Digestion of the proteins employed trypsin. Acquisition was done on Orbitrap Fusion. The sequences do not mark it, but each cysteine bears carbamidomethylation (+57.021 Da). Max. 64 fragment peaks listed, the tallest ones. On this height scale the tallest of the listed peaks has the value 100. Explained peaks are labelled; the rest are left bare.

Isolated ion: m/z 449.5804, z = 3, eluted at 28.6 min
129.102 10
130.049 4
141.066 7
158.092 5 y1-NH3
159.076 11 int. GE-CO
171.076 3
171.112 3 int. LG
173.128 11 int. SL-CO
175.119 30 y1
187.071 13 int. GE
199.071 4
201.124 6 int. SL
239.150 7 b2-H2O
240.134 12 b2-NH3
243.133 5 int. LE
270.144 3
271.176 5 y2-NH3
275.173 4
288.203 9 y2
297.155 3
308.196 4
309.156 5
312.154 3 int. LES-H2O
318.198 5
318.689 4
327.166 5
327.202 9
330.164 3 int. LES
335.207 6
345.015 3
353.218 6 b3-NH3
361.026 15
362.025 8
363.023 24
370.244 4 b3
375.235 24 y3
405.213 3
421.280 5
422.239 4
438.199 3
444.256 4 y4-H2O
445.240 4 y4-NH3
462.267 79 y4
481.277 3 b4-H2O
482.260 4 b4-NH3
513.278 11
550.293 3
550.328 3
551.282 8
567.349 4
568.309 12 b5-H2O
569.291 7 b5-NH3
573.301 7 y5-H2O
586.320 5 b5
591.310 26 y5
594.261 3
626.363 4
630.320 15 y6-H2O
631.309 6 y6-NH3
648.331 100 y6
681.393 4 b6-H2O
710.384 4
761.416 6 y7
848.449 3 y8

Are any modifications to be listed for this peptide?
Modifications to report: none.

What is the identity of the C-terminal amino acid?
R, arginine.

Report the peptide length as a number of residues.
The peptide is 12 residues long.

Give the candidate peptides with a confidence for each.
QKLESLGESSLR
Reliability: 99%

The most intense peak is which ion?
The ion at m/z 648.331 is y6, corresponding to the last 6 residues (GESSLR), charge 1+.